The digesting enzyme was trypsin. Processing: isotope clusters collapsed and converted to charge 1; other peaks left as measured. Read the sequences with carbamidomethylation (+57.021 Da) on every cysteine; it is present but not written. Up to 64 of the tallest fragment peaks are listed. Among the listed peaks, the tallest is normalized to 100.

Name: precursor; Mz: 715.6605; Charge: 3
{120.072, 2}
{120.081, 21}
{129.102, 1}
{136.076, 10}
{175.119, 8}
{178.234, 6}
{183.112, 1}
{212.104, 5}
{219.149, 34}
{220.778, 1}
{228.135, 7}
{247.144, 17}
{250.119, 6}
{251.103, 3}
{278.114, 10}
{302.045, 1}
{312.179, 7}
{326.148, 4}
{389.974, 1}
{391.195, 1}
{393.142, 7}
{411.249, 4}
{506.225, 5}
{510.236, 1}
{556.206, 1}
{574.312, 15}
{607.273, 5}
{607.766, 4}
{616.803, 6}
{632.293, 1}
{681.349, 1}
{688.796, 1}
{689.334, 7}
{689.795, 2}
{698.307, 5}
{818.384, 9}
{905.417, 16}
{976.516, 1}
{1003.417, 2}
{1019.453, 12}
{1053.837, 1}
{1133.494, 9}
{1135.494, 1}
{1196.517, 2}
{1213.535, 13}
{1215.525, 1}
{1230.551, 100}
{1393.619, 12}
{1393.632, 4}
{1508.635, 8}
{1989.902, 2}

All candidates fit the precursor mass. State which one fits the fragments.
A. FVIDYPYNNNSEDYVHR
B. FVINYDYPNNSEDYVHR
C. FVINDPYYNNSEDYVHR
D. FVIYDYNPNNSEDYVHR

Which one? B, FVINYDYPNNSEDYVHR. Count the b and y ions that match: 11 for A, 14 for B, 11 for C and 12 for D.

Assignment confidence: very high
Marked peaks: imm(F) at 120.081 | imm(Y) at 136.076 | y1 at 175.119 | int PN at 212.104 | a2 at 219.149 | int IN at 228.135 | b2 at 247.144 | int NY-CO at 250.119 | int NY at 278.114 | y2 at 312.179 | int PNN at 326.148 | int NYD at 393.142 | y3 at 411.249 | int INYD at 506.225 | y8^2 at 510.236 | int NYDY at 556.206 | y4 at 574.312 | y10-NH3^2 at 607.273 | y11-NH3^2 at 688.796 | y5 at 689.334 | y6 at 818.384 | y7 at 905.417 | y8 at 1019.453 | y9 at 1133.494 | y10-NH3 at 1213.535 | y10 at 1230.551 | y11 at 1393.619 | y12 at 1508.635